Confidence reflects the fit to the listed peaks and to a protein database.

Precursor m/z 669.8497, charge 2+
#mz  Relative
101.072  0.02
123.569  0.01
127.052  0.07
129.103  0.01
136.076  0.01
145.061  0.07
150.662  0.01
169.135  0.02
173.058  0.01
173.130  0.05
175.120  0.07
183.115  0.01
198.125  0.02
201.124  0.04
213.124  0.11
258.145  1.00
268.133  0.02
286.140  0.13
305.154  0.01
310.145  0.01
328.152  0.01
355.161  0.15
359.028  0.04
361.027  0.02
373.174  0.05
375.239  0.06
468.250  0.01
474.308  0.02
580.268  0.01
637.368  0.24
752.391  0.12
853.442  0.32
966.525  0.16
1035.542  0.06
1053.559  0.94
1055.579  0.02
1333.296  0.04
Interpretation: (+57.02)-DISLTDYVSLR
Estimated confidence: low
Could also be: D(+57.02)ISLTDYVSLR - very low
Too few site-determining ions to place the modification firmly.
Protein: Small ribosomal subunit protein uS7 domain-containing protein (BJF96_g4086, A0A2J8ECA0)
Residues: 42-52
Protein's organism: Verticillium dahliae
Observed mass: 1337.685 Da
Fragment annotation (first sequence): 258.15 [a2], 1053.56 [y9], 853.44 [y7], 637.37 [y5], 966.53 [y8], 355.16 [b3-H2O], 286.14 [b2], 752.39 [y6], 145.06 [a1], 175.12 [y1], 375.24 [y3], 1035.54 [y9-H2O], 373.17 [b3], 173.13 [int. IS-CO], 201.12 [int. IS], 268.13 [b2-H2O], 474.31 [y4], 173.06 [b1], 136.08 [Y immonium], 183.12 [int. IS-H2O], 468.25 [b4-H2O]

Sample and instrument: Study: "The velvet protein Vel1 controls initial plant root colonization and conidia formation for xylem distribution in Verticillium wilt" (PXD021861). The analysed material came from Verticillium dahliae JR2. Recorded for this sample: strain: JR2; material: mycelium; medium: potato dextrose medium; time: 72 h growth; extract: GFP-Trap affinity pull-down. Digestion: trypsin. Mass spectrometer: Q Exactive HF. Processing: isotope clusters collapsed and converted to charge 1; other peaks left as measured.